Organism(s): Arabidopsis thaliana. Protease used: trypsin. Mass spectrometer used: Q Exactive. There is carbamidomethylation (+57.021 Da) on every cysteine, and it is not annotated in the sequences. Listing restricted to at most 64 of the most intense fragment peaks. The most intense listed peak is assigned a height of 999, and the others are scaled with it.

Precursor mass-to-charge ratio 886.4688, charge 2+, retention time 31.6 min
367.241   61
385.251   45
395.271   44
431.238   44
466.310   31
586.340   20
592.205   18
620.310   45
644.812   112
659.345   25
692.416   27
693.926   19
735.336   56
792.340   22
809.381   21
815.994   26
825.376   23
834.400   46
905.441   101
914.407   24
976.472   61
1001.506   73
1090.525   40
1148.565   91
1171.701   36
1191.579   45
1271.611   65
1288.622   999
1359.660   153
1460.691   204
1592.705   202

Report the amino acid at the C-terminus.
Lysine (K)

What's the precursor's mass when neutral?
Take the m/z, subtract 1.00728, multiply what remains by 2, and you get 1770.923 Da.

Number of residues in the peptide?
Residues: 17.

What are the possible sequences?
- VLVTAPTNAAVDNMVEK [99%]

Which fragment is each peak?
[(620.31, "y5"), (735.34, "y6"), (834.40, "y7"), (905.44, "y8"), (976.47, "y9"), (1090.53, "y10"), (1191.58, "y11"), (1288.62, "y12"), (644.81, "y12++"), (1359.66, "y13"), (1460.69, "y14"), (1271.61, "y12-NH3"), (395.27, "b4-H2O"), (466.31, "b5-H2O")]

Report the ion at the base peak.
m/z 1288.622: y12, the last 12 residues (PTNAAVDNMVEK), charge 1+.

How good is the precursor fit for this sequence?
Against the calculated m/z of 886.4666, the error is +2.5 ppm.

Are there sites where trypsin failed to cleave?
Zero missed sites.